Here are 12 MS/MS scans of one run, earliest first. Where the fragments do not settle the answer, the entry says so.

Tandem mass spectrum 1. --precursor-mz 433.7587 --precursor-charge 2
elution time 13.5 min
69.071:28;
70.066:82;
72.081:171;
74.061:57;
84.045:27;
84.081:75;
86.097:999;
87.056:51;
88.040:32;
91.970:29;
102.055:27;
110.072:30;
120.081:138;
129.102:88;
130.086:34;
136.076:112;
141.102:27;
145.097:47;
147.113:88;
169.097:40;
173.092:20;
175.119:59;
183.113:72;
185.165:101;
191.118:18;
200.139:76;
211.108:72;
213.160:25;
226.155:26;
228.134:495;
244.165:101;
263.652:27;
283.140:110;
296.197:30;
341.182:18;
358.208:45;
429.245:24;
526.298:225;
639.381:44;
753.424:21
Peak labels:
147.113	y1+
244.165	y2+
358.208	y3+
429.245	y4+
526.298	y5+
263.652	y5++
639.381	y6+
753.424	y7+
228.134	b2+
129.102	y1-H2O+
130.086	y1-NH3+
226.155	y2-H2O+
341.182	y3-NH3+
211.108	b2-NH3+
200.139	a2+
141.102	internal PA-CO
169.097	internal PA
283.140	internal PAN
70.066	Imm-P
84.081	Imm-K-NH3
86.097	Imm-L/I
87.056	Imm-N
Possible identities:
  INIPANPK - firm, 99%
Modified residues: none
Chemical formula: C39H67N11O11
Explained intensity: 73%
Order not fixed by the main ion series: none

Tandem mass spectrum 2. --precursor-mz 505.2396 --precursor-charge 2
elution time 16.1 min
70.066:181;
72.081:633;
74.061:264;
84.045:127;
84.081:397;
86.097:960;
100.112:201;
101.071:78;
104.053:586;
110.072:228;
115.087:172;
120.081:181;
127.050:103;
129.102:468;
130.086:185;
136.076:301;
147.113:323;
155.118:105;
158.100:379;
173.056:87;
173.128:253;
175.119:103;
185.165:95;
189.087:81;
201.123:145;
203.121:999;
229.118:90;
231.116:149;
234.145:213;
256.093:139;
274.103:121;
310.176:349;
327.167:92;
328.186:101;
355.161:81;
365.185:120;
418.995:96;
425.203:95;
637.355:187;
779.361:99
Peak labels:
147.113	y1+
234.145	y2+
365.185	y3+
779.361	y7+
231.116	b2+
129.102	y1-H2O+
130.086	y1-NH3+
203.121	a2+
201.123	internal DI-CO
229.118	internal DI
72.081	Imm-V
84.081	Imm-K-NH3
86.097	Imm-L/I
104.053	Imm-M
Possible identities:
  MVADIDMSK - firm, 99%
Modified residues: none
Chemical formula: C41H72N10O15S2
Explained intensity: 56%
Order not fixed by the main ion series: M1-V2, A3-D6

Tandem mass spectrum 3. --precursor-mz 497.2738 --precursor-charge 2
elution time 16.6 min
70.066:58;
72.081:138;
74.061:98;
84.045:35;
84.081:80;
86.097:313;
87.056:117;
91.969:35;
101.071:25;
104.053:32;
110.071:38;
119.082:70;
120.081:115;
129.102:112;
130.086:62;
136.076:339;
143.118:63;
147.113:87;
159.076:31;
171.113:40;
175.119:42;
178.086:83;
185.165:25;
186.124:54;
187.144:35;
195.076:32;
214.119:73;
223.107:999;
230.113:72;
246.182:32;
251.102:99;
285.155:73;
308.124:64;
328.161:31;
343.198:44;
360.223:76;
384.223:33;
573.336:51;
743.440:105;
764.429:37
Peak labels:
147.113	y1+
246.182	y2+
360.223	y3+
573.336	y5+
743.440	y7+
251.102	b2+
308.124	b3+
129.102	y1-H2O+
130.086	y1-NH3+
343.198	y3-NH3+
223.107	a2+
143.118	internal GL-CO
171.113	internal GL
186.124	internal NV-CO
214.119	internal NV
285.155	internal GLN
328.161	internal NVN
384.223	internal GLNV
72.081	Imm-V
84.081	Imm-K-NH3
86.097	Imm-L/I
87.056	Imm-N
136.076	Imm-Y
Possible identities:
  SYGLNVNVK - tentative, 50%
  SYGINVNVK - tentative, 50%
The sequence fits with Ile and with Leu.

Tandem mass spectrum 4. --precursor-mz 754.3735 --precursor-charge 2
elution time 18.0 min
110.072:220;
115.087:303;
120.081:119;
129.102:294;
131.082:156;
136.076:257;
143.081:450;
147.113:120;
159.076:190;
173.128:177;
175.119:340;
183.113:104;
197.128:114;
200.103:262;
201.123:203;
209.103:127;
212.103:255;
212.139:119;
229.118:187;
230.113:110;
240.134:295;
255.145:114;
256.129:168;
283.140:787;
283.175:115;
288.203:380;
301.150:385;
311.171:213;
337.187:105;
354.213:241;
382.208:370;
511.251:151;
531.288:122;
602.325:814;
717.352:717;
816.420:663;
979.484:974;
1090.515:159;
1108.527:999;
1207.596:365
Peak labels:
175.119	y1+
288.203	y2+
531.288	y4+
602.325	y5+
717.352	y6+
816.420	y7+
979.484	y8+
1108.527	y9+
1207.596	y10+
143.081	b2+
200.103	b3+
301.150	b4+
1090.515	y9-H2O+
283.140	b4-H2O+
382.208	b5-H2O+
511.251	b6-H2O+
115.087	a2+
131.082	internal GT-CO
159.076	internal GT
173.128	internal TV-CO
183.113	internal TV-H2O
201.123	internal TV
212.103	internal AGT-H2O
229.118	internal VE
230.113	internal AGT
136.076	Imm-Y
Possible identities:
  AAGTVEYVDANEIR - firm, 99%
Modified residues: none
Chemical formula: C64H102N18O24
Explained intensity: 81%
Order not fixed by the main ion series: N11-E12

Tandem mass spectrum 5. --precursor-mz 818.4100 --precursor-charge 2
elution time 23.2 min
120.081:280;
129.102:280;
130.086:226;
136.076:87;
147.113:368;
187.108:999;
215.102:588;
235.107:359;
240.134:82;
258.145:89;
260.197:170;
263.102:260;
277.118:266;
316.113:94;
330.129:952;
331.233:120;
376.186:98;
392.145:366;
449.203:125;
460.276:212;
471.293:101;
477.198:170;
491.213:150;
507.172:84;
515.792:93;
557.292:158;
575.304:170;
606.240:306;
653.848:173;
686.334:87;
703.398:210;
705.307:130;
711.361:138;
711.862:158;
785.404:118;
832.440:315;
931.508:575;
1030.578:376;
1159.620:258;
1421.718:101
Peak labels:
147.113	y1+
260.197	y2+
331.233	y3+
460.276	y4+
575.304	y5+
703.398	y6+
832.440	y7+
931.508	y8+
1030.578	y9+
515.792	y9++
1159.620	y10+
653.848	y11++
1421.718	y12+
711.361	y12++
215.102	b2+
330.129	b3+
477.198	b4+
606.240	b5+
705.307	b6+
129.102	y1-H2O+
130.086	y1-NH3+
557.292	y5-H2O+
187.108	a2+
449.203	a4+
235.107	internal DF-CO
240.134	internal EK-H2O
258.145	internal EK
263.102	internal DF
277.118	internal FE
316.113	internal DEA
376.186	internal FEV
392.145	internal DFE
491.213	internal VDFE
120.081	Imm-F
711.862	y12++ isotope
Possible identities:
  DVDFEVVEKDEAIK - firm, 99%
Modified residues: none
Chemical formula: C72H114N16O27
Explained intensity: 95%
Order not fixed by the main ion series: D1-V2

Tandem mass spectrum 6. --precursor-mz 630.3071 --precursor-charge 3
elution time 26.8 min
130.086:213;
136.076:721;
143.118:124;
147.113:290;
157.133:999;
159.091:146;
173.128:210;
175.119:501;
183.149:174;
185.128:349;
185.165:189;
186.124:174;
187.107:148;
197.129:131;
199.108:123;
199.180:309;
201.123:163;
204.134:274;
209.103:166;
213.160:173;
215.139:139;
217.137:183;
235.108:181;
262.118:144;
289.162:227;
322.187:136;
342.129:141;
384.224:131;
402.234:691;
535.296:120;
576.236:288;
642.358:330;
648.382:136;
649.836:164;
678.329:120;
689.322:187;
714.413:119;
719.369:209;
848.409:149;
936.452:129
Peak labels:
147.113	y1+
204.134	y2+
402.234	y4+
714.413	y7+
678.329	y12++
185.128	b2+
130.086	y1-NH3+
186.124	y2-H2O+
187.107	y2-NH3+
384.224	y4-H2O+
157.133	a2+
322.187	internal AIH
Possible identities:
  ALSDFC(cam)C(cam)AIHVNVPTGK - good, 90%
Modified residues: carbamidomethylation on C6 and carbamidomethylation on C7
Chemical formula: C81H129N23O25S2
Explained intensity: 38%
Order not fixed by the main ion series: A1-L2, S3-F5, C6-H10, V11-V13, P14-T15

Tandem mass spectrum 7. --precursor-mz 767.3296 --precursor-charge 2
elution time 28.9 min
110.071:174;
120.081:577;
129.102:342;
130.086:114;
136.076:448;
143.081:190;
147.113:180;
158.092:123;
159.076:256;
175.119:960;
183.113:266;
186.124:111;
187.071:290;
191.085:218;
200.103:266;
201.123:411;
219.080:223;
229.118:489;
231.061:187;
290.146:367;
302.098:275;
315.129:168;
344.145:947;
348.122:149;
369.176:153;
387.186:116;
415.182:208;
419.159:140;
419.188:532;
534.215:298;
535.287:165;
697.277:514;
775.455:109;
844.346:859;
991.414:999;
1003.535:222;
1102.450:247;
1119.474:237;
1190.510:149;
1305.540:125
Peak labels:
175.119	y1+
290.146	y2+
419.188	y3+
534.215	y4+
697.277	y5+
844.346	y6+
991.414	y7+
1119.474	y8+
1190.510	y9+
1305.540	y10+
229.118	b2+
344.145	b3+
415.182	b4+
158.092	y1-NH3+
1102.450	y8-NH3+
201.123	a2+
387.186	a4+
159.076	internal DA-CO
187.071	internal DA
200.103	internal AQ
231.061	internal DD
302.098	internal DDA
315.129	internal DAQ
120.081	Imm-F
136.076	Imm-Y
Possible identities:
  LDDAQFFYDEDR - firm, 99%
Modified residues: none
Chemical formula: C68H92N16O25
Explained intensity: 78%
Order not fixed by the main ion series: L1-D2

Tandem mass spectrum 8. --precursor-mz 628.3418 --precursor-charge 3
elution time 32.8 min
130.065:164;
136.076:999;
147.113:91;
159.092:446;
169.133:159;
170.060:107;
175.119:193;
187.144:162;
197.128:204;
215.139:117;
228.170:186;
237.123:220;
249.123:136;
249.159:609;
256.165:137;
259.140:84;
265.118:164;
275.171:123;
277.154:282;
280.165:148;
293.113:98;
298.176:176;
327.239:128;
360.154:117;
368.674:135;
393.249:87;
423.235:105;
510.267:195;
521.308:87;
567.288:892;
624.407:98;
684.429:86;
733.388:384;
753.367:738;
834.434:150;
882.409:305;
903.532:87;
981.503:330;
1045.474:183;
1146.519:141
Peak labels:
175.119	y1+
423.235	y3+
510.267	y4+
567.288	y5+
753.367	y6+
882.409	y7+
1045.474	y8+
1146.519	y9+
228.170	b2+
327.239	b3+
624.407	b6+
259.140	y2-NH3+
368.674	y6-NH3++
169.133	internal VP-CO
187.144	internal TI-CO
197.128	internal VP
215.139	internal TI
237.123	internal TY-CO
249.123	internal FT
265.118	internal TY
280.165	internal PVT-H2O
293.113	internal YE
298.176	internal PVT
136.076	Imm-Y
159.092	Imm-W
Possible identities:
  VKVPVTITYEWGSFTR - firm, 99%
Modified residues: none
Chemical formula: C89H135N21O24
Explained intensity: 69%
Order not fixed by the main ion series: V1-K2, P4-T6, F14-T15
Probable second peptide in the scan: IYFTPDFVAGK [z=2] - y1+ 147.113, y3+ 275.171, b2+ 277.154, y5+ 521.308, y7+ 733.388, y8+ 834.434, y9+ 981.503

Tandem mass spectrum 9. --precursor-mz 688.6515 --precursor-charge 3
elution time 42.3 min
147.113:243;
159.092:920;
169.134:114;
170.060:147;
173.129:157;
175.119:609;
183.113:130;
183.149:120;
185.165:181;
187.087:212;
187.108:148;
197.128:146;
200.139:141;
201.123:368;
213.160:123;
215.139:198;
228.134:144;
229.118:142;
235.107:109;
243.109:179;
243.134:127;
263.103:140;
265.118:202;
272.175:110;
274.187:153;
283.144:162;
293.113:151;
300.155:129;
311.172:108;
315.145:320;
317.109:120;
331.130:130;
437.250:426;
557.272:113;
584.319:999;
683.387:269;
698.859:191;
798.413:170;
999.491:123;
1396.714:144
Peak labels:
175.119	y1+
274.187	y2+
437.250	y3+
584.319	y4+
683.387	y5+
798.413	y6+
999.491	y8+
315.145	b3+
557.272	b5+
215.139	internal LE-CO
243.134	internal LE
265.118	internal EY-CO
293.113	internal EY
317.109	internal DSN
159.092	Imm-W
Possible identities:
  GAWLEYETDSNDVFYVR - firm, 99%
Modified residues: none
Chemical formula: C94H130N22O31
Explained intensity: 56%
Order not fixed by the main ion series: G1-W3, L4-E5, Y6-D9, S10-N11

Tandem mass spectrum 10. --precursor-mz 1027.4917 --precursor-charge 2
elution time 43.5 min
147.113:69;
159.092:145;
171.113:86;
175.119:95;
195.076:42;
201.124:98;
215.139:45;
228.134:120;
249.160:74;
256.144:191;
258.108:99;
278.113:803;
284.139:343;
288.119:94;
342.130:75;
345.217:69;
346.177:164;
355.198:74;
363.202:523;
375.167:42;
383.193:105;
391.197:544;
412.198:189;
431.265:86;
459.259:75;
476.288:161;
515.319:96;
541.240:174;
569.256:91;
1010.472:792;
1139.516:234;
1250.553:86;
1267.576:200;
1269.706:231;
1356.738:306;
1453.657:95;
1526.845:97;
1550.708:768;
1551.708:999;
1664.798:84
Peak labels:
175.119	y1+
1010.472	y9+
1139.516	y10+
1267.576	y11+
1453.657	y12+
1550.708	y13+
278.113	b3+
391.197	b4+
1250.553	y11-NH3+
363.202	a4+
256.144	internal PW-CO
258.108	internal QE
284.139	internal PW
412.198	internal PWQ
541.240	internal PWQE
159.092	Imm-W
1551.708	y13+ isotope
Possible identities:
  GGYILPWQEPAMNTFSSR - good, 90%
Modified residues: none
Chemical formula: C93H136N24O27S
Explained intensity: 73%
Order not fixed by the main ion series: G1-Y3, P10-S17

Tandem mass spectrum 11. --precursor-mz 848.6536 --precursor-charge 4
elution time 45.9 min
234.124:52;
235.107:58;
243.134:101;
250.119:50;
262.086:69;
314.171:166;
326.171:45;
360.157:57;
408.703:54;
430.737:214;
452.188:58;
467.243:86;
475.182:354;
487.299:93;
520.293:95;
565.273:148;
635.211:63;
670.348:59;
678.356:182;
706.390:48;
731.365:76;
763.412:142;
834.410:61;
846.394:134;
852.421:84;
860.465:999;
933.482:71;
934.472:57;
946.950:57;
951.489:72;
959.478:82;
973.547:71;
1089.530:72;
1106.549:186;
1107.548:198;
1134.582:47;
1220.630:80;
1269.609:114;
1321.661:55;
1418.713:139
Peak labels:
520.293	y4+
706.390	y6+
763.412	y7+
860.465	y8+
430.737	y8++
973.547	y9+
1321.661	y12+
1418.713	y13+
946.950	y17++
452.188	b4+
565.273	b5+
678.356	b6+
852.421	b8+
951.489	b9+
670.348	b13++
834.410	b8-H2O+
933.482	b9-H2O+
467.243	b9-H2O++
1107.548	b11-H2O+
1220.630	b12-H2O+
262.086	internal TC(cam)
360.157	internal PDF
475.182	internal PDFD
Possible identities:
  AHDQLISSVSSITC(cam)PDFDPSTC(cam)LPGSVTLMR - good, 90%
Modified residues: carbamidomethylation on C14 and carbamidomethylation on C22
Chemical formula: C143H231N39O50S3
Explained intensity: 70%
Order not fixed by the main ion series: A1-Q4, S10-T13, P15-D18, S20-C22, S26-V27, T28-R31

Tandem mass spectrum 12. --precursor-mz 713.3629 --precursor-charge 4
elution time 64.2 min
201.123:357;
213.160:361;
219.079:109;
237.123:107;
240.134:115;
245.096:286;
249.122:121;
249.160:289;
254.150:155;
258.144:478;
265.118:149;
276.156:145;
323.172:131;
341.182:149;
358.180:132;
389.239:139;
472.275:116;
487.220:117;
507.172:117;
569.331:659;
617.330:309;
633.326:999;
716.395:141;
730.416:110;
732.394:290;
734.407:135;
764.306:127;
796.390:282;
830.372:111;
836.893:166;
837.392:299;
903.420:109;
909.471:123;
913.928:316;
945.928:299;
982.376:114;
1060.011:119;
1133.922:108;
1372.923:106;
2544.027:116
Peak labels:
276.156	y2+
389.239	y3+
633.326	y5+
796.390	y6+
909.471	y7+
836.893	y13++
945.928	y15++
213.160	b2+
734.407	b7+
258.144	y2-H2O+
472.275	y4-CH4SO+
569.331	y5-CH4SO+
732.394	y6-CH4SO+
913.928	y15-CH4SO++
716.395	b7-H2O+
358.180	internal PM(ox)I
487.220	internal PM(ox)IE
507.172	internal FEDD
837.392	y13++ isotope
Possible identities:
  VISAVTYIISMFEDDKELYPM(ox)IEK - good, 90%
Modified residues: oxidation on M21
Chemical formula: C130H204N26O41S2
Explained intensity: 62%
Order not fixed by the main ion series: V1-I2, S3-Y7, S10-M11, F12-E17, P20-M21, E23-K24

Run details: Proteins were digested with trypsin. Instrument used: Q Exactive. Fragmentation used: HCD.